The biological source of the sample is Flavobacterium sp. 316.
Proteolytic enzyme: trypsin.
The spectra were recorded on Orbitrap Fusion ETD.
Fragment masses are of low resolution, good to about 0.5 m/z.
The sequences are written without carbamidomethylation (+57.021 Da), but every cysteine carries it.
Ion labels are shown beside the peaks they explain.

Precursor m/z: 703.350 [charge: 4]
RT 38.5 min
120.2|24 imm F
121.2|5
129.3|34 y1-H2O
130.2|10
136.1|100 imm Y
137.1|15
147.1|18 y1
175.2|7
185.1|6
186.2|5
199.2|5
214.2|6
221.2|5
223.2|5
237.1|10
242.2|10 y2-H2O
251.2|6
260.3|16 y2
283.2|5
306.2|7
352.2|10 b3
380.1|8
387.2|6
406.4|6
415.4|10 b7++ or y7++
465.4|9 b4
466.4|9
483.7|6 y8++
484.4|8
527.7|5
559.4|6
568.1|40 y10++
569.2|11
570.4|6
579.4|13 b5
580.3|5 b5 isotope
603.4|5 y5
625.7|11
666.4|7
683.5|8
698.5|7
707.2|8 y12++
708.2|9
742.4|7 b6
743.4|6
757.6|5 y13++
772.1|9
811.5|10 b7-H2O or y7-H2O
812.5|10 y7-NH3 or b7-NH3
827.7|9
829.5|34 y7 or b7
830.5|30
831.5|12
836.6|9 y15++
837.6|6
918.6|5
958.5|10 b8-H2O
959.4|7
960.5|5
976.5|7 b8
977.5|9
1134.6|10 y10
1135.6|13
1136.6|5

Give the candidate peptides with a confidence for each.
LTHLNYSFYGTTYDPAHPENTKLK
Reliability: very high

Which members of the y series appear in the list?
y1, y2, y5, y8, y10, y12, y13 and y15.

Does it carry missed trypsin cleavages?
1 missed, following K22.